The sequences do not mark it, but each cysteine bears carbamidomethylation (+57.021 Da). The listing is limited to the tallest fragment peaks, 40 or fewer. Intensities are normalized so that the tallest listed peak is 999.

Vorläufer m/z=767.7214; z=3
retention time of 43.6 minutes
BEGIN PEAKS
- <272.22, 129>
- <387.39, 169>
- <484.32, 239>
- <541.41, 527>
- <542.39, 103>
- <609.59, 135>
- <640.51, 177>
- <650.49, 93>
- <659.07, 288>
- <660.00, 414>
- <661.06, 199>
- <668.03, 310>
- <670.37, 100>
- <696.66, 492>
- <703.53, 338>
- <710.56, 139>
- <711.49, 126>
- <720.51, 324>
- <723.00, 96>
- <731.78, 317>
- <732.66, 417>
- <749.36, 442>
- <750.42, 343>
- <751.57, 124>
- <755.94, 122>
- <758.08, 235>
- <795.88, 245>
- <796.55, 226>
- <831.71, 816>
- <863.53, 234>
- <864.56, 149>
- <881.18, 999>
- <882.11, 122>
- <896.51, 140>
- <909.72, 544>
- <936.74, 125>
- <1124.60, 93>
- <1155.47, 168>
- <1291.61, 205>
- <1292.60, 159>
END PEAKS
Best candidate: IAAAGPEPGVEEAAAAGGAAVGPDPR
Confidence: 0.90
Modifications: none; Calculated mass: 2300.1397 Da; Error: +1.2 ppm; Intensity explained: 56%; Protein match: Proteasome activator Blm10 mid region domain-containing protein (CHLRE_14g628702v5, A0A2K3CYI3); Location: 1573-1598; Order not fixed by the main ion series: I1-V10, E11-A15, G18-A19, P25-R26
Labelled peaks:
BEGIN PEAKS
- <272.22, 129> = y2
- <387.39, 169> = y3
- <484.32, 239> = y4
- <541.41, 527> = y5
- <542.39, 103> = y5 isotope
- <609.59, 135> = unknown
- <640.51, 177> = y6
- <650.49, 93> = unknown
- <659.07, 288> = b15-H2O 2+
- <660.00, 414> = unknown
- <661.06, 199> = unknown
- <668.03, 310> = b15 2+
- <670.37, 100> = unknown
- <696.66, 492> = unknown
- <703.53, 338> = b16 2+
- <710.56, 139> = unknown
- <711.49, 126> = y7
- <720.51, 324> = unknown
- <723.00, 96> = b17-H2O 2+
- <731.78, 317> = b17 2+
- <732.66, 417> = unknown
- <749.36, 442> = unknown
- <750.42, 343> = unknown
- <751.57, 124> = unknown
- <755.94, 122> = unknown
- <758.08, 235> = unknown
- <795.88, 245> = b19 2+
- <796.55, 226> = unknown
- <831.71, 816> = b20 2+
- <863.53, 234> = b10
- <864.56, 149> = b10 isotope
- <881.18, 999> = b21 2+
- <882.11, 122> = unknown
- <896.51, 140> = y10
- <909.72, 544> = b22 2+
- <936.74, 125> = unknown
- <1124.60, 93> = unknown
- <1155.47, 168> = unknown
- <1291.61, 205> = unknown
- <1292.60, 159> = unknown
END PEAKS

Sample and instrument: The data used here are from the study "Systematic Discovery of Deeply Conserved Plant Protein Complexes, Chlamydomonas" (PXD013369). The biological source of the sample is Chlamydomonas reinhardtii. Sample details: run type: fraction series; material: whole cells; fraction: 50. The enzyme used for digestion was trypsin. Precursors were fragmented using CID. Fragment tolerance: 0.5 m/z.